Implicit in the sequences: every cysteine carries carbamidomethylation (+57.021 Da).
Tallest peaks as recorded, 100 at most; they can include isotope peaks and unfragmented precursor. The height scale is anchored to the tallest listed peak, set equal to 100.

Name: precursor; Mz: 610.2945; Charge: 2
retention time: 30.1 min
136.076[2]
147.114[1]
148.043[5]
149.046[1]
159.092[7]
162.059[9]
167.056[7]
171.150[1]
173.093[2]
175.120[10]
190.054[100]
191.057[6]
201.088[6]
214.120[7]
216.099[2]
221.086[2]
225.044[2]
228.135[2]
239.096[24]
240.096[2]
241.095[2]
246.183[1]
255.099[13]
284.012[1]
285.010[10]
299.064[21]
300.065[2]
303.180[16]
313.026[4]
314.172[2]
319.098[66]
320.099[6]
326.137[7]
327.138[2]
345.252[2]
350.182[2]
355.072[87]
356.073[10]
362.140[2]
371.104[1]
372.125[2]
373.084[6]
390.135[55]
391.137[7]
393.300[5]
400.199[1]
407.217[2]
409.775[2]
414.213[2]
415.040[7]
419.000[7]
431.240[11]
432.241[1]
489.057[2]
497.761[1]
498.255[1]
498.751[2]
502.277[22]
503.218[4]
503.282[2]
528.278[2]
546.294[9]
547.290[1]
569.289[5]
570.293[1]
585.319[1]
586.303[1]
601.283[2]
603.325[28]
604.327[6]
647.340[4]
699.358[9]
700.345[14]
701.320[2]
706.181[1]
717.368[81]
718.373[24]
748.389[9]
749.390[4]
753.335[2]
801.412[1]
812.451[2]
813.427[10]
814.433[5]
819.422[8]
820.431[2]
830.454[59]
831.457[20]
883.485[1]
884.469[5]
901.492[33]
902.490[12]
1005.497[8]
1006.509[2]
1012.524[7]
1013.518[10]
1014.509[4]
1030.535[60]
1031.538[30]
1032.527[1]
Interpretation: [Acetyl]-M[Oxidation]EALNTAQGAR [99%]
Modifications: acetylation on the N-terminus and oxidation on M1
Monoisotopic mass: 1218.5663 Da
Backbone bonds with an ion: 9 of 10
Protein: Transmembrane protein 65 (TMEM65, Q6PI78)
Protein positions: 63-73
Organism: Homo sapiens
Observed mass: 1218.574 Da
Stretches of unproven order: G9-A10
What each peak is: 162.059 a1, 173.093 int(TA), 175.120 y1, 190.054 b1, 191.057 b1 isotope, 201.088 int(EA), 216.099 int(NT), 228.135 int(LN), 255.099 b2-CH4SO, 303.180 y3, 314.172 int(EAL), 319.098 b2, 320.099 b2 isotope, 326.137 b3-CH4SO, 327.138 b3-CH4SO isotope, 350.182 y7-H2O 2+, 362.140 a3, 372.125 b3-H2O, 390.135 b3, 391.137 b3 isotope, 407.217 y8-NH3 2+, 414.213 y4-NH3, 431.240 y4, 432.241 y4 isotope, 502.277 y5, 503.218 b4, 503.282 y5 isotope, 585.319 y6-H2O, 586.303 y6-NH3, 603.325 y6, 604.327 y6 isotope, 699.358 y7-H2O, 700.345 y7-NH3, 717.368 y7, 718.373 y7 isotope, 813.427 y8-NH3, 814.433 y8-NH3 isotope, 830.454 y8, 831.457 y8 isotope, 883.485 y9-H2O, 884.469 y9-NH3, 901.492 y9, 902.490 y9 isotope, 1012.524 y10-H2O, 1030.535 y10, 1031.538 y10 isotope

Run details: The sample material stems from Homo sapiens. Peptide fragmentation: HCD.